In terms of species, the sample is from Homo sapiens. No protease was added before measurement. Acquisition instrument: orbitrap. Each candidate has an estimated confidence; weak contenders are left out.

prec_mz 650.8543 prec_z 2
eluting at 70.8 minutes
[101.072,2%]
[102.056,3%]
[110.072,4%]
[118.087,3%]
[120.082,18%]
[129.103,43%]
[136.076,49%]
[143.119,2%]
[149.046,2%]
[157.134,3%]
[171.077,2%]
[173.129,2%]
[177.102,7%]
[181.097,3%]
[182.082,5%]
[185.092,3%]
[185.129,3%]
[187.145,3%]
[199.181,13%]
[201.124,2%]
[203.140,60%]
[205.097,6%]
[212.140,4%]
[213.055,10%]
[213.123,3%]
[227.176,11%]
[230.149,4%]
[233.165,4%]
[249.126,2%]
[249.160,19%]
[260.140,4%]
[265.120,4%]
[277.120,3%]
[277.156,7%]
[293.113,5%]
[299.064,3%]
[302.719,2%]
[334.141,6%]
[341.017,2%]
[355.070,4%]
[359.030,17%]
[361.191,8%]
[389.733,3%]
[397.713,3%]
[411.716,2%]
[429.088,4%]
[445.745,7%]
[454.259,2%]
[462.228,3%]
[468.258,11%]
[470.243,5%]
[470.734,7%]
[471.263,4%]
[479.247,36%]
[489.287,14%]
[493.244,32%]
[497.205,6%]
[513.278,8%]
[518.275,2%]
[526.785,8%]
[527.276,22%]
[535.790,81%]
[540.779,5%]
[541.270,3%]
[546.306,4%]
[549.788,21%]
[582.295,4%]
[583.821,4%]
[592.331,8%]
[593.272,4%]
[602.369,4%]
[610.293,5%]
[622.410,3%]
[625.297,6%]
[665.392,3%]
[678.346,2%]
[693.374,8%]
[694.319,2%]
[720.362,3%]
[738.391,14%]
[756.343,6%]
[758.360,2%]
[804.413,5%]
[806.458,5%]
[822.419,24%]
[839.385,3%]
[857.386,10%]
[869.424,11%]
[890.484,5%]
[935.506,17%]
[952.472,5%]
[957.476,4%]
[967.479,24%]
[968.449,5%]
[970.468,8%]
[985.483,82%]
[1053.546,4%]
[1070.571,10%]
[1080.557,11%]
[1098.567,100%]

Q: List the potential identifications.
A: KTMKGFEYILA (confidence 0.99)

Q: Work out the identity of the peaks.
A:
- 203.140: y2
- 230.149: b2
- 361.191: b3
- 489.287: b4
- 546.306: b5
- 693.374: b6
- 822.419: b7
- 411.716: b7²⁺
- 985.483: b8
- 493.244: b8²⁺
- 1098.567: b9
- 549.788: b9²⁺
- 185.129: y2-H2O
- 1053.546: y9-H2O
- 527.276: y9-H2O²⁺
- 212.140: b2-H2O
- 213.123: b2-NH3
- 804.413: b7-H2O
- 967.479: b8-H2O
- 968.449: b8-NH3
- 1080.557: b9-H2O
- 540.779: b9-H2O²⁺
- 541.270: b9-NH3²⁺
- 1070.571: a9
- 177.102: int GF-CO
- 199.181: int IL-CO
- 205.097: int GF
- 227.176: int IL
- 249.126: int FE-CO
- 249.160: int YI-CO
- 265.120: int EY-CO
- 277.120: int FE
- 277.156: int YI
- 293.113: int EY
- 334.141: int GFE
- 497.205: int GFEY
- 102.056: E immonium
- 120.082: F immonium
- 136.076: Y immonium

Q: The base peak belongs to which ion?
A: Peak at m/z 1098.567, assigned b9: the first 9 residues (KTMKGFEYI), charge 1+.

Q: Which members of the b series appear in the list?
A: b2, b3, b4, b5, b6, b7, b8 and b9.

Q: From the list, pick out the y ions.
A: y2.